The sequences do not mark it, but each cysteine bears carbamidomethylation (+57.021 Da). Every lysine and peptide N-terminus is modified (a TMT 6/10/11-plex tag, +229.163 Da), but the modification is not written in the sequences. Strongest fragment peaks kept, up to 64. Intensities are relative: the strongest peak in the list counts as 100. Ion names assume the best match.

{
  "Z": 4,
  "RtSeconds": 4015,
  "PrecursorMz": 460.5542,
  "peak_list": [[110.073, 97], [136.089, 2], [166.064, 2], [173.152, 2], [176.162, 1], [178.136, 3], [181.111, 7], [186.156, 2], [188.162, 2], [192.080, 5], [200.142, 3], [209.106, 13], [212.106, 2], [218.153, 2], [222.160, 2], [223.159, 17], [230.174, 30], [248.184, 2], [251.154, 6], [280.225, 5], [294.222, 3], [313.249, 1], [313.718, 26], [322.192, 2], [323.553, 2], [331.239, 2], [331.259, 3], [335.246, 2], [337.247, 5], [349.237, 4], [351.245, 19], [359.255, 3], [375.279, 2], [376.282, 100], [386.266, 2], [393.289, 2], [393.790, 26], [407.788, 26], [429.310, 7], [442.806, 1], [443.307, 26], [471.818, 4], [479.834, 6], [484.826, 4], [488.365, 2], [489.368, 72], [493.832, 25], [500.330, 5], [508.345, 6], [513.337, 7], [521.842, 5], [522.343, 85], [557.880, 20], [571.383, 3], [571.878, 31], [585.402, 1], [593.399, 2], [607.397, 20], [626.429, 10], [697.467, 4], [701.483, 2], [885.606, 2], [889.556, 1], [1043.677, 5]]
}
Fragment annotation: imm(H) = 110.073 | int. AH-CO = 181.111 | int. AH = 209.106 | int. HI-CO = 223.159 | tag ion = 230.174 | int. HI = 251.154 | b1++ = 294.222 | y3++ = 313.718 | int. AHI = 322.192 | y4++ = 349.237 | b2++ = 351.245 | y1-NH3 = 359.255 | y1 = 376.282 | b3++ = 407.788 | b4++ = 443.307 | b5-H2O++ = 484.826 | y2 = 489.368 | b5++ = 493.832 | b6-H2O++ = 513.337 | b6++ = 522.343 | b7++ = 571.878 | b8++ = 607.397 | y3 = 626.429 | y4 = 697.467 | b2 = 701.483 | b4 = 885.606 | b6 = 1043.677
Putative IDs: {"KNIATGVAHIK": "high"}
PTMs: only the fixed ones; Chemical formula: C75[13C]12H150N19[15N]3O20; Error: +9.0 ppm; Explained intensity: 82%; Backbone bonds with an ion: 10 of 10; From protein: Small ribosomal subunit protein uS11 (rpsK, B8G1Z2); Protein's organism: Desulfitobacterium hafniense; Order taken from the database: none

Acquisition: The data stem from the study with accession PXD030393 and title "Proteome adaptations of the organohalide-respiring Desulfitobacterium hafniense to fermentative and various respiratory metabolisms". Taxonomy: Desulfitobacterium hafniense DCB-2. The sample: strain: DCB-2; material: cells; extract: OFF-Gel peptide fraction; fraction: 12. The digest was prepared with trypsin. These are HCD spectra acquired on Orbitrap Fusion Lumos.